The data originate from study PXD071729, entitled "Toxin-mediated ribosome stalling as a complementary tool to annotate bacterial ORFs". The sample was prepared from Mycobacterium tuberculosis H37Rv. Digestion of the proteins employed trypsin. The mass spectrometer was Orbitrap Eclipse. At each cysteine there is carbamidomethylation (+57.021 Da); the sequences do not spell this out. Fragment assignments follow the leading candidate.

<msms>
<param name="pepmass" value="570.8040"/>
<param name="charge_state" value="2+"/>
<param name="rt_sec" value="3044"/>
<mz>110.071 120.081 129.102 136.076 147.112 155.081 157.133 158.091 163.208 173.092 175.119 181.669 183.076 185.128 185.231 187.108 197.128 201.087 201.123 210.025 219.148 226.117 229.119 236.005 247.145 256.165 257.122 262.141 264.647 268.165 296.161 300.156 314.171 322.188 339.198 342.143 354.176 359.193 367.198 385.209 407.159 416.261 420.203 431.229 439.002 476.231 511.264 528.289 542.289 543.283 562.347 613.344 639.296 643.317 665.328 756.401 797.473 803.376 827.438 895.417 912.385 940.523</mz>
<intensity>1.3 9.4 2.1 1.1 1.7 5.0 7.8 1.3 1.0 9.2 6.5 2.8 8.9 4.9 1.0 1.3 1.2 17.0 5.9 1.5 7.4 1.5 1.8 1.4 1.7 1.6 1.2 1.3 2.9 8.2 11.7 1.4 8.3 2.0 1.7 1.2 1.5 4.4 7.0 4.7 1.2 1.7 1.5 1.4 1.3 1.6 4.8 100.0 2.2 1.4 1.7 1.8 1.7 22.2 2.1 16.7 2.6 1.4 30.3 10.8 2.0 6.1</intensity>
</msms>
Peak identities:
157.133 → internal AI-CO
158.091 → y1-NH3
173.092 → a2
175.119 → y1
183.076 → b2-H2O
185.128 → internal AI
201.087 → b2
201.123 → internal ID-CO
226.117 → internal PQ
229.119 → internal ID
256.165 → internal AIA
257.122 → internal QQ
296.161 → b3-H2O
300.156 → internal AID
314.171 → b3
354.176 → internal PQQ
367.198 → b4-H2O
385.209 → b4
511.264 → y4-NH3
528.289 → y4
643.317 → y5
756.401 → y6
827.438 → y7
940.523 → y8
Putative peptide: EAIAIDPQQR 99%
Mods: none
Mass error: -0.0 ppm
Matched intensity: 74%
Cleavages seen: 6 of 9
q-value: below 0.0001
Protein match: Phthioceranic/hydroxyphthioceranic acid synthase (pks2, P9WQE9)
Species: Mycobacterium tuberculosis
Precursor neutral mass: 1139.593 Da
Residues the ladder does not order: E1-A2, P7-Q9